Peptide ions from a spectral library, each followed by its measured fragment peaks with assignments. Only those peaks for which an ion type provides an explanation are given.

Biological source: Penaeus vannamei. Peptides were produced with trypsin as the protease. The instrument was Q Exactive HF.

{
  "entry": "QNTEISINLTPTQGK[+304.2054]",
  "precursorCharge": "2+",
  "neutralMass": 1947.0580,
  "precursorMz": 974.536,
  "ions": [[101.071, 0.065, "a1"], [198.087, 0.078, "internal-NT-18"], [201.123, 0.052, "internal-IS"], [213.086, 0.073, "internal-TE-18"], [216.098, 0.121, "internal-NT"], [225.098, 0.088, "b2-18"], [226.081, 0.092, "b2-17"], [228.134, 0.046, "internal-IN"], [231.097, 0.089, "internal-TE"], [243.108, 0.218, "b2"], [315.165, 0.053, "internal-SIN"], [326.143, 0.110, "b3-18"], [327.129, 0.262, "b3-17"], [345.141, 0.057, "internal-NTE"], [451.316, 0.234, "y1"], [455.188, 0.235, "b4-18"], [456.172, 0.272, "b4-17"], [458.227, 0.043, "internal-NTEI"], [473.197, 0.206, "b4"], [508.338, 0.289, "y2"], [568.273, 0.084, "b5-18"], [569.258, 0.086, "b5-17"], [586.285, 0.055, "b5"], [619.368, 0.052, "y3-17"], [636.400, 0.069, "y3"], [655.297, 0.092, "b6-18"], [656.290, 0.091, "b6-17"], [737.451, 0.064, "y4"], [816.482, 0.054, "y5-18"], [834.496, 1.000, "y5"], [882.429, 0.041, "b8-18"], [935.542, 0.378, "y6"], [996.499, 0.043, "b9-17"], [1048.633, 0.129, "y7"], [1145.639, 0.049, "y8-17"], [1162.670, 0.252, "y8"], [1275.749, 0.049, "y9"], [1362.790, 0.158, "y10"]]
}
Confidence in the match: 0.99

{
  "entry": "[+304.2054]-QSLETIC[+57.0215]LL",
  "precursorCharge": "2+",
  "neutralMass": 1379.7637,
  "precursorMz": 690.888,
  "ions": [[102.055, 0.405, "immonium E"], [132.102, 0.128, "y1"], [133.043, 0.814, "immonium C(cam)"], [245.186, 0.406, "y2"], [405.220, 0.151, "y3"], [433.268, 0.741, "b1"], [502.288, 0.114, "b2-18"], [520.301, 0.315, "b2"], [615.374, 0.127, "b3-18"], [633.385, 0.468, "b3"], [762.429, 0.976, "b4"], [845.465, 0.834, "b5-18"], [863.477, 1.000, "b5"], [958.550, 0.285, "b6-18"], [976.559, 0.408, "b6"], [1108.597, 0.097, "a7"], [1136.593, 0.225, "b7"]]
}
Confidence in the match: 0.99

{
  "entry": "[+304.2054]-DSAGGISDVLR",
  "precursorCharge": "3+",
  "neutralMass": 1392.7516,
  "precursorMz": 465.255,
  "ions": [[158.093, 0.061, "y1-17"], [175.119, 0.492, "y1"], [271.175, 0.113, "y2-17"], [288.204, 0.125, "y2"], [302.134, 0.071, "internal-SDV"], [387.271, 0.473, "y3"], [392.243, 0.256, "a1"], [420.234, 0.370, "b1"], [479.273, 0.351, "a2"], [489.254, 0.263, "b2-18"], [502.298, 0.250, "y4"], [507.266, 0.353, "b2"], [560.289, 0.064, "b3-18"], [578.310, 0.065, "b3"], [589.330, 1.000, "y5"], [635.321, 0.142, "b4"], [692.344, 0.581, "b5"], [702.414, 0.056, "y6"], [759.432, 0.113, "y7"], [816.457, 0.206, "y8"]]
}
Confidence in the match: 0.99

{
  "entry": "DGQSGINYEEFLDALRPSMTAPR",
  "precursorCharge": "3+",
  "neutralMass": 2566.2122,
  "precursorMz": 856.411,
  "ions": [[101.071, 0.432, "immonium Q"], [136.076, 0.176, "immonium Y"], [145.060, 0.181, "a2"], [158.092, 0.061, "y1-17"], [173.056, 0.334, "b2"], [175.119, 0.389, "y1"], [186.087, 0.147, "internal-GQ"], [228.134, 0.122, "internal-IN"], [250.119, 0.134, "internal-NY-28"], [255.145, 0.270, "y2-17"], [258.144, 0.097, "internal-SGI"], [259.093, 0.144, "internal-EE"], [272.172, 0.147, "y2"], [273.118, 0.108, "a3"], [278.115, 0.071, "internal-NY"], [283.104, 0.194, "b3-18"], [301.114, 0.312, "b3"], [370.135, 0.087, "b4-18"], [372.185, 0.065, "internal-SGIN"], [388.145, 0.119, "b4"], [407.157, 0.065, "internal-NYE"], [427.156, 0.121, "b5-18"], [428.146, 0.088, "b5-17"], [445.168, 0.099, "b5"], [550.306, 1.000, "y10^2"], [607.822, 0.135, "y11^2"], [664.359, 0.087, "y12^2"], [737.895, 0.279, "y13^2"], [759.381, 0.393, "y7"], [802.415, 0.306, "y14^2"], [866.937, 0.418, "y15^2"], [898.447, 0.081, "y8-17"], [948.469, 0.463, "y16^2"], [996.486, 0.060, "y17-18^2"], [1005.493, 0.832, "y17^2"], [1062.034, 0.217, "y18^2"], [1090.545, 0.429, "y19^2"], [1099.596, 0.074, "y10"], [1197.601, 0.088, "y11-17"]]
}
Confidence in the match: 0.99

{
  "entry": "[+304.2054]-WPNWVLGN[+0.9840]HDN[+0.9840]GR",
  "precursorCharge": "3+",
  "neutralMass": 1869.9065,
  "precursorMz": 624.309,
  "ions": [[110.071, 0.106, "immonium H"], [112.087, 0.031, "immonium R-17"], [158.092, 0.025, "y1-17"], [159.091, 1.000, "immonium W"], [175.119, 0.110, "y1"], [212.102, 0.236, "internal-PN"], [232.140, 0.749, "y2"], [300.129, 0.096, "y5^2"], [329.155, 0.041, "y3-18"], [347.166, 0.363, "y3"], [357.643, 0.055, "y6^2"], [377.148, 0.025, "y7-18^2"], [386.156, 0.069, "y7^2"], [398.181, 0.106, "internal-PNW"], [442.696, 0.047, "y8^2"], [462.192, 0.091, "y4"], [463.293, 0.164, "a1"], [491.287, 0.777, "b1"], [497.249, 0.026, "internal-PNWV"], [599.251, 0.464, "y5"], [702.383, 0.475, "b3"], [714.279, 0.089, "y6"], [753.292, 0.025, "y7-18"], [771.297, 0.242, "y7"], [860.463, 0.079, "a4"], [866.380, 0.043, "y8-18"], [884.385, 0.278, "y8"], [888.466, 0.197, "b4"], [983.453, 0.072, "y9"], [987.525, 0.050, "b5"]]
}
Confidence in the match: 0.99